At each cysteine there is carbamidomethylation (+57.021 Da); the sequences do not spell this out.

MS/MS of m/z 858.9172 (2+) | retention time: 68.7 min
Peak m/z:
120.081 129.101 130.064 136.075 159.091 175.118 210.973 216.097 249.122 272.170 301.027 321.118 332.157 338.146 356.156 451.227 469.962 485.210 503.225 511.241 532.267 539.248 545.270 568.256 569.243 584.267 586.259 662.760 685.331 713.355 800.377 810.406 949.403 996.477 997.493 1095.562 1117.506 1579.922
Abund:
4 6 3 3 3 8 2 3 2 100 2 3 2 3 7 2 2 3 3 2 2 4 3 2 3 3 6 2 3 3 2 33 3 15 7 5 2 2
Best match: SAGGTFTVWPPAASDPR
Conf.: very strong, 99%
Mods: none
Molecular formula: C77H113N21O24
Calculated monoisotopic mass: 1715.8267 Da
Cleavages seen: 8 of 16
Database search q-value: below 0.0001
Precursor neutral mass: 1715.820 Da
Annotated peaks:
m/z 272.170: y2
m/z 810.406: y8
m/z 996.477: y9
m/z 175.118: y1
m/z 356.156: b5-H2O
m/z 1095.562: y10
m/z 120.081: imm F
m/z 713.355: y7
m/z 216.097: b3
m/z 159.091: imm W
m/z 545.270: y5
m/z 503.225: b6-H2O
m/z 249.122: internal TF

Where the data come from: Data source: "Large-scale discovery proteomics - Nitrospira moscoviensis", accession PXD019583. The sample comes from Nitrospira moscoviensis. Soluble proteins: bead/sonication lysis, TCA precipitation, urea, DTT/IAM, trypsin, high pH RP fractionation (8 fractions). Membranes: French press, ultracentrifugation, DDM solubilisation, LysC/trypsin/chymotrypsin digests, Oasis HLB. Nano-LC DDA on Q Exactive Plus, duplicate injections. Conditions of this sample: run type: fraction series; strain: M-1; genome: NZ_CP011801.1; material: cells; medium: NOB mineral salts medium with nitrite; setting: membrane bioreactor, steady state; extract: soluble protein fraction, high pH reversed-phase fractionated; fraction: high pH fraction 6. The proteins underwent trypsin digestion.